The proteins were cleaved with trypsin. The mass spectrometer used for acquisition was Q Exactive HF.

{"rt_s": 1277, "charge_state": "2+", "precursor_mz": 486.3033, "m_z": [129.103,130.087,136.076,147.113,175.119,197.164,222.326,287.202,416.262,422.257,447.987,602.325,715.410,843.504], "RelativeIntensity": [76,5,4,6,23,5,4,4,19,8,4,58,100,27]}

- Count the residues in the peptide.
  Length: 9 residues.

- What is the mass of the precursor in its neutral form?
  970.592 Da, calculated as (m/z − 1.00728) × 2.

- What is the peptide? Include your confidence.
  {"KKLGEAAVR": 0.99}

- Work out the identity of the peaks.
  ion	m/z
y1	175.12
y4	416.26
y8++	422.26
y6	602.33
y7	715.41
y8	843.50

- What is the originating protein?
  Methylcrotonoyl-CoA carboxylase subunit alpha, mitochondrial (MCCC1, Q96RQ3), residues 300 to 308.